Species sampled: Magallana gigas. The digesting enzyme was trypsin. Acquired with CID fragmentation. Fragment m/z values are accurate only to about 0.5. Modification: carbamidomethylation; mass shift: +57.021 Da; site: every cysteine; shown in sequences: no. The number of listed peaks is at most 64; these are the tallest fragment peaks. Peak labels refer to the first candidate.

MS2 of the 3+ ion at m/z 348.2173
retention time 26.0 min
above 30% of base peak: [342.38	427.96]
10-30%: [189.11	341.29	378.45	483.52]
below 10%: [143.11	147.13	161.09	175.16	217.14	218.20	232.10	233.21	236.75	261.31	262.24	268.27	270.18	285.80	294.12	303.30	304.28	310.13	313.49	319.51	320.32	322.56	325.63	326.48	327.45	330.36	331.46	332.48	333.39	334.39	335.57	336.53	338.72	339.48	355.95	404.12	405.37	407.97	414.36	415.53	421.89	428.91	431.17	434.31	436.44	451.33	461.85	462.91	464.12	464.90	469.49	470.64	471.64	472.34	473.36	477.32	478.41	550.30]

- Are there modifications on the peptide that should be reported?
  No, there is none to report.

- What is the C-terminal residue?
  Arginine [R].

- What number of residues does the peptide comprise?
  Residues: 11.

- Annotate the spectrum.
  y3 at 303.30, y5 at 473.36, y9-18^2 at 427.96, a2 at 143.11

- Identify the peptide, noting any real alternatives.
  LGGKTLLGAGR (probable)

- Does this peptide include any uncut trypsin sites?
  1 missed: after K4.